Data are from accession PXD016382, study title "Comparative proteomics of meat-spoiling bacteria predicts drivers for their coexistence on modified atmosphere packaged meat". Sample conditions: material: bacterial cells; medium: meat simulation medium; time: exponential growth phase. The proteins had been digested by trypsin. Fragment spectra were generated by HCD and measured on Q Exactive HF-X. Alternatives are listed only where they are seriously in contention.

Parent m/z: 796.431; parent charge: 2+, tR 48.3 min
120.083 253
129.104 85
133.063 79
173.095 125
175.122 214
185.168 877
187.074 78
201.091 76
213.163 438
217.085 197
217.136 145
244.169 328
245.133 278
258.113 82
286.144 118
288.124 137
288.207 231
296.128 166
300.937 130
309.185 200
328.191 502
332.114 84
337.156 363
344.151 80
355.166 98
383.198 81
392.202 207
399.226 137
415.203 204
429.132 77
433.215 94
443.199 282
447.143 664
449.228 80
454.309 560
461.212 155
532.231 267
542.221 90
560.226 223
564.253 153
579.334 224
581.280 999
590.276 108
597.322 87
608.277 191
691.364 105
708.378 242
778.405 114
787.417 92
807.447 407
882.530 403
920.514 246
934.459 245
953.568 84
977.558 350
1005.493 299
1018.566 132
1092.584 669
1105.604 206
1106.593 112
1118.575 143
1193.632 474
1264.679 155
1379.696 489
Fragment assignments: 175.122 = y1; 288.207 = y2; 579.334 = y4; 708.378 = y5; 807.447 = y6; 977.558 = y8; 1092.584 = y9; 1193.632 = y10; 597.322 = y10++; 1264.679 = y11; 1379.696 = y12; 213.163 = b2; 328.191 = b3; 399.226 = b4; 185.168 = a2; 286.144 = int(VDA); 288.124 = int(DAT)
Candidate sequences:
  IVDATN[Deamidated]GIVEYQLR, 99%
Modified residues: deamidation on N6
Chemical formula: C70H114N18O24
Calculated monoisotopic mass: 1590.8253 Da
Matched intensity: 38%
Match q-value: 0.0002
Residues the ladder does not order: I1-V2, G7-I8, Y11-Q12